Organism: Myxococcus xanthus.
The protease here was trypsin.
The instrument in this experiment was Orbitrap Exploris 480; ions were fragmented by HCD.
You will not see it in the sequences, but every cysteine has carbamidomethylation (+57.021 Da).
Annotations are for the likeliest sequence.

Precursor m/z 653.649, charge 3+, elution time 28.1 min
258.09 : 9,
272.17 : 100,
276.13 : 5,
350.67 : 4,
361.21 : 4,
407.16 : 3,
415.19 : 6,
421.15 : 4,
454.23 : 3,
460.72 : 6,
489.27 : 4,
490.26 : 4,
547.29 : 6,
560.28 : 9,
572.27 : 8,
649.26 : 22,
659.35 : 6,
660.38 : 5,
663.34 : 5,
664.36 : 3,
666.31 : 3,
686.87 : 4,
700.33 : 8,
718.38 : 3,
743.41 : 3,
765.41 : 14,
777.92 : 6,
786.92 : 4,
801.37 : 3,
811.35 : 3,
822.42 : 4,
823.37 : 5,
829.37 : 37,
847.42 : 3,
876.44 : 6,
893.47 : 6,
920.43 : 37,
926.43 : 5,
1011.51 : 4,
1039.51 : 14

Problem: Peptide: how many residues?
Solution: Number of residues: 16.

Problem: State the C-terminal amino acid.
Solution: That is arginine (R).

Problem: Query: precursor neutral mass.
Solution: 1957.925 Da = 3 × (m/z − 1.00728).

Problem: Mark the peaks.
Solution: 272.17 [y_2 +PR]; 663.34 [y_5 +YLD]; 823.37 [y_6 +C]; 920.43 [y_7 +P]; 460.72 [y_7^2]; 572.27 [b_5]; 700.33 [b_6 +Q]; 829.37 [b_7 +E]; 926.43 [b_8 +P]; 1039.51 [b_9 +I]; 801.37 [a_7]; 1011.51 [a_9]; 421.15 [internal PCY]; 454.23 [internal PVQE]; 649.26 [internal PCYLD]; 666.31 [internal PDPVQE]

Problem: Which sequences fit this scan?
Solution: YPDPVQEPIPCYLDPR [fairly confident]
Likely interfering peptide: KM[Oxidation]SALLGNTKPGASLSFQLYQDVK (4+, m/z 653.85): 361.21 [y_3]; 489.27 [y_4]; 547.29 [b_5]; 660.38 [b_6]; 765.41 [y_6]; 893.47 [y_7]